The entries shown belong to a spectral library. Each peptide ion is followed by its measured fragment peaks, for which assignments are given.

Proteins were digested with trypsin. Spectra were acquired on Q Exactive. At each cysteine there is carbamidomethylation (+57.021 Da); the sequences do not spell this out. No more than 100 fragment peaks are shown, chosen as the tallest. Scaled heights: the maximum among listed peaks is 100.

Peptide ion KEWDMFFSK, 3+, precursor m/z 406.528
(101.1069, 2) <a1>
(103.0547, 3)
(106.5444, 1)
(110.0712, 2)
(110.8009, 1)
(112.0473, 2)
(120.0813, 100) <imm F>
(129.1024, 36) <y1-H2O>
(130.0653, 10)
(130.0864, 14) <y1-NH3>
(134.0445, 1)
(147.1133, 17) <y1>
(157.1337, 15)
(159.0913, 3) <imm W>
(168.0809, 2)
(170.0594, 1)
(171.1129, 2)
(173.1282, 3)
(185.1284, 8)
(198.1252, 2)
(199.1077, 7)
(207.1133, 26)
(213.0870, 2)
(216.1339, 8) <y2-H2O>
(228.1339, 3)
(230.1135, 17)
(234.1450, 41) <y2>
(240.1339, 8) <b2-H2O>
(241.1168, 2) <b2-NH3>
(253.1306, 2)
(258.1460, 2) <b2>
(267.1488, 6) <int FF-CO>
(295.1446, 3) <int FF>
(305.0864, 1)
(310.1007, 2)
(355.2347, 2)
(381.2127, 22) <y3>
(444.2242, 3) <b3>
(528.2804, 6) <y4>
(559.2511, 11) <b4>
(584.2802, 3)
(612.4541, 2)
(897.1253, 2)
Chance of being right: 99%

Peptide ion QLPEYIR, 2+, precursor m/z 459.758
(101.0708, 3) <a1>
(110.0720, 3)
(112.0875, 2) <imm R-NH3>
(113.0716, 3)
(115.0869, 2)
(116.0714, 1)
(120.0814, 3)
(129.0665, 12)
(129.1025, 4)
(130.0864, 1)
(136.0761, 6) <imm Y>
(141.0662, 9)
(147.1126, 2)
(152.1074, 4)
(156.1133, 1)
(158.0929, 3) <y1-NH3>
(169.1339, 7)
(175.0717, 1)
(175.1197, 20) <y1>
(185.1660, 2)
(196.1451, 43)
(197.1293, 40)
(199.1083, 11) <int PE-CO>
(214.1557, 33) <a2>
(224.1401, 6) <b2-H2O>
(225.1231, 1) <b2-NH3>
(227.1033, 22) <int PE>
(242.1500, 2) <b2>
(249.1606, 6) <int YI-CO>
(265.1182, 2) <int EY-CO>
(271.1774, 5) <y2-NH3>
(277.1559, 3) <int YI>
(288.2029, 3) <y2>
(293.1134, 2) <int EY>
(339.6868, 2)
(390.1666, 18) <int PEY>
(430.2319, 5)
(434.2432, 5) <y3-NH3>
(451.2673, 29) <y3>
(475.2575, 3)
(503.2516, 3) <int LPEY>
(562.2996, 3) <y4-H2O>
(563.2886, 2) <y4-NH3>
(580.3104, 27) <y4>
(660.3374, 7) <y5-NH3>
(677.3640, 100) <y5>
Chance of being right: 99%

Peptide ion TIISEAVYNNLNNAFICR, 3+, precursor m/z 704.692
(101.0704, 11)
(102.0553, 4) <imm E>
(119.0498, 2)
(120.0816, 31) <imm F>
(129.1028, 13)
(130.0655, 2)
(130.0869, 2)
(133.0433, 2) <imm C(cam)>
(136.0762, 29) <imm Y>
(142.1233, 4)
(147.1128, 3)
(159.0923, 15)
(169.1341, 16)
(173.1294, 3) <int IS-CO>
(175.1197, 13) <y1>
(183.1136, 4) <int IS-H2O>
(187.1446, 100) <a2>
(189.0870, 4) <int SE-CO>
(197.1295, 5) <b2-H2O>
(199.0714, 2) <int SE-H2O>
(199.1810, 4) <int II-CO>
(201.0869, 2) <int EA>
(201.1252, 4) <int IS>
(207.1131, 3)
(212.0670, 3)
(213.1595, 3)
(215.1048, 2)
(215.1397, 31) <b2>
(217.0822, 12) <int SE>
(219.1505, 2)
(227.1755, 3) <int II>
(228.1334, 1) <int NL>
(229.0939, 7) <int NN>
(229.1170, 1)
(230.0782, 2)
(235.1083, 1)
(262.1414, 2)
(272.1726, 3)
(275.1188, 2)
(278.1147, 6) <int YN>
(280.1299, 1)
(285.2294, 5)
(288.1200, 20) <int SEA>
(300.1288, 3) <int NNA>
(312.1566, 14) <int ISE-H2O>
(315.1785, 3)
(318.1238, 9) <y2-NH3>
(328.2232, 2) <b3>
(329.1468, 3)
(330.1677, 2) <int ISE>
(333.1550, 1) <int NAF>
(335.1505, 13) <y2>
(359.1935, 3)
(371.1551, 1)
(371.2394, 3)
(375.1308, 2)
(383.1910, 2)
(387.1885, 6) <int SEAV>
(392.1567, 4) <int YNN>
(401.2031, 5) <int ISEA>
(430.1730, 2)
(431.2097, 2) <y3-NH3>
(447.2014, 1) <int NNAF>
(448.2355, 13) <y3>
(484.2402, 4)
(547.2347, 2)
(578.2776, 1) <y4-NH3>
(583.3113, 2)
(595.3043, 22) <y4>
(597.3162, 2)
(602.3600, 2)
(666.3409, 14) <y5>
(673.3910, 2)
(696.3959, 2) <b7-H2O>
(774.4437, 6)
(780.3864, 18) <y6>
(782.4083, 3)
(823.4534, 2)
(877.3993, 9) <y7-NH3>
(888.4767, 2)
(889.4736, 6)
(894.4286, 39) <y7>
(896.4252, 5)
(905.3853, 2)
(932.5092, 2)
(988.5414, 3)
(991.4764, 1)
(996.5018, 3)
(1007.4984, 5)
(1104.5327, 1) <y9-NH3>
(1116.5891, 4)
(1121.5549, 7) <y9>
(1193.6420, 2)
(1218.5725, 1) <y10-NH3>
(1235.5903, 7) <y10>
(1237.5701, 1)
(1365.5994, 2)
(1381.6104, 2)
(1382.6528, 1)
(1398.6675, 3) <y11>
Chance of being right: 99%